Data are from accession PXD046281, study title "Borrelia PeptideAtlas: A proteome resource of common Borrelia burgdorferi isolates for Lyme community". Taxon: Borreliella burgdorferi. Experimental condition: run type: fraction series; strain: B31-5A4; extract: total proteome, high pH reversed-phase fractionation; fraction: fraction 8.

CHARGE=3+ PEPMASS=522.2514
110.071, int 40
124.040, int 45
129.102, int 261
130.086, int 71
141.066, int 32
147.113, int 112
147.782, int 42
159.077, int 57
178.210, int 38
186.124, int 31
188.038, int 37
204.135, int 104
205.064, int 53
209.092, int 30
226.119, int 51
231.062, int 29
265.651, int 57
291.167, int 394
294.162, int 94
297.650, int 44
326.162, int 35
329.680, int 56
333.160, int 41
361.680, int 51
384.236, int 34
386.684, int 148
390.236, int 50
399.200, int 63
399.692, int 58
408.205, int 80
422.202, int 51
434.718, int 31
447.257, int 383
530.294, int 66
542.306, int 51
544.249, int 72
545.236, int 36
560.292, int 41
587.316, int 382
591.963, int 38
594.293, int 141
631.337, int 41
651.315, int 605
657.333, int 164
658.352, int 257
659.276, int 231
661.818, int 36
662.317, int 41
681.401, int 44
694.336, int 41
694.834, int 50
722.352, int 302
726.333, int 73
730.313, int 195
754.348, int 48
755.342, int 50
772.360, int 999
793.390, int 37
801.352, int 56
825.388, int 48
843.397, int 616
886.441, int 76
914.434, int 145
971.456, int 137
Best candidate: INRASDDAAGM[+15.9949]GVSGK
Confidence in the match: very high, 99%
Modifications: oxidation on M11
Theoretical neutral mass: 1563.7311 Da
Matched intensity: 82%
Backbone bonds with an ion: 13 of 15
Labelled peaks: 147.113 is y1+; 204.135 is y2+; 291.167 is y3+; 390.236 is y4+; 447.257 is y5+; 594.293 is y6+; 297.650 is y6++; 651.315 is y7+; 326.162 is y7++; 722.352 is y8+; 361.680 is y8++; 793.390 is y9+; 726.333 is y15++; 384.236 is b3+; 542.306 is b5+; 657.333 is b6+; 772.360 is b7+; 386.684 is b7++; 843.397 is b8+; 422.202 is b8++; 914.434 is b9+; 971.456 is b10+; 129.102 is y1-H2O+; 130.086 is y1-NH3+; 186.124 is y2-H2O+; 530.294 is y6-CH4SO+; 265.651 is y6-CH4SO++; 587.316 is y7-CH4SO+; 294.162 is y7-CH4SO++; 658.352 is y8-CH4SO+; 329.680 is y8-CH4SO++; 694.336 is y15-CH4SO++; 754.348 is b7-H2O+; 825.388 is b8-H2O+; 886.441 is a9+; 141.066 is internal-AS-H2O; 159.077 is internal-AS; 205.064 is internal-GM[+15.9949]; 231.062 is internal-DD; 694.834 is y15-CH4SO++ iso1